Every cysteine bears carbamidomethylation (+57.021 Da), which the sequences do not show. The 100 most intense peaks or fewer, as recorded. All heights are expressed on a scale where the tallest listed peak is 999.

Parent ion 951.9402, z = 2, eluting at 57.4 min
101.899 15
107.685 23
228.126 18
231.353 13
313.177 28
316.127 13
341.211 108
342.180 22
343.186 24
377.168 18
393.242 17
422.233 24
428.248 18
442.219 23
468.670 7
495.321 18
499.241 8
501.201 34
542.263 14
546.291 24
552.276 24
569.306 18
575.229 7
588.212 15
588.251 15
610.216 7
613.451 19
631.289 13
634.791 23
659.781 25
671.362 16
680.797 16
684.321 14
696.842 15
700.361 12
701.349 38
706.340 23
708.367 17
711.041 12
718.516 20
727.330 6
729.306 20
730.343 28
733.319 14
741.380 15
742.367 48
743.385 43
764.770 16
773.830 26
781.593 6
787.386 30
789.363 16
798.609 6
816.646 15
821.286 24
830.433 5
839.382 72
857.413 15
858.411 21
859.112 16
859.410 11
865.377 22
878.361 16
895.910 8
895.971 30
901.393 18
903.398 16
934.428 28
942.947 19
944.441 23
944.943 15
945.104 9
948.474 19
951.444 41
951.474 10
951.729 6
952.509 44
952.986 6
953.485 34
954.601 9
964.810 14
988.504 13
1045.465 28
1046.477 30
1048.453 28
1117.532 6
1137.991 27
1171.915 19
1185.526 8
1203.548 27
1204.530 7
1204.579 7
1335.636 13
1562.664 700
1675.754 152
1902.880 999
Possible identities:
1) LNIPMMSAGMDTVTEHR | 0.99
Formula: C78H131N23O26S3; Calculated mass: 1901.8798 Da; Intensity explained: 63%; Cleavages seen: 10 of 16; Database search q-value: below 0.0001; Observed mass: 1901.866 Da; Stretches of unproven order: L1-N2, G9-M10, T12-V13, T14-R17
Marked peaks:
341.211	b3
542.263	y4
552.276	b5-NH3
569.306	b5
575.229	int PMMSAG
700.361	b6
733.319	y13²⁺
742.367	y6
787.386	b7
839.382	y7-H2O
857.413	y7
858.411	b8
859.410	b8 13C
942.947	precursor-H2O²⁺
1045.465	y9
1046.477	b10
1185.526	y11-H2O
1203.548	y11
1562.664	y14
1675.754	y15
1902.880	precursor

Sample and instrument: Protein digestion was performed with trypsin.